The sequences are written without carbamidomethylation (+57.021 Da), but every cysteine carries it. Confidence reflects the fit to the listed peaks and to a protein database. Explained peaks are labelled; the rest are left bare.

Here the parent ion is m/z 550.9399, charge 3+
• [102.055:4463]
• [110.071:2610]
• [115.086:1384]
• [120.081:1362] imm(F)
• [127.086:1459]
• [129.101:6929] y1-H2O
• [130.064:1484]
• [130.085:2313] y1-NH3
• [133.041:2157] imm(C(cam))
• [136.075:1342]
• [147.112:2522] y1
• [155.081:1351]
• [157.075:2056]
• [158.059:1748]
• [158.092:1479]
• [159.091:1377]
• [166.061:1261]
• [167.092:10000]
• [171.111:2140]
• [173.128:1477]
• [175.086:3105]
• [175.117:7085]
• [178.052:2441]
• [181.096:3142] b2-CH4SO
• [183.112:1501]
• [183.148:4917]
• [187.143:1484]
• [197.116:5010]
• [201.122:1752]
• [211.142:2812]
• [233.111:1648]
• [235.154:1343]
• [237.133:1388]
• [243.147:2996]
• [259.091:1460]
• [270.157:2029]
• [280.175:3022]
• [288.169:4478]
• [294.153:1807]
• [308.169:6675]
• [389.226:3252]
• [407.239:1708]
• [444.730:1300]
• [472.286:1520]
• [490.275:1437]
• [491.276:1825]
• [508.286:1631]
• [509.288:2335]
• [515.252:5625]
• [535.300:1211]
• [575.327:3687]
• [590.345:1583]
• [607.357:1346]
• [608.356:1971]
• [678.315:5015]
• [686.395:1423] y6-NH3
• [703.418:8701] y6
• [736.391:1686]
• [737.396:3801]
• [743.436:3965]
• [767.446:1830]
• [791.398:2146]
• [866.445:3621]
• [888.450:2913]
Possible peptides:
- M(ox)PGSIGGCATPGRVFK (0.60)
Measured neutral mass: 1649.798 Da

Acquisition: The origin of the sample is Streptomyces coelicolor A3(2). YEME cultures treated with 0.25 µg/ml tetracycline for 2 h; 70S ribosomes purified by sucrose gradient, urea denatured, reduced, alkylated, trypsin digested, C18 cleaned; nanoLC C18 100 min gradient, Q Exactive HCD, label-free quantification in MaxQuant. Recorded for this sample: strain: A3(2); material: 70S ribosome fraction; genotype: wild type; treatment: untreated. Protease: trypsin. Data were collected with HCD fragmentation on Q Exactive.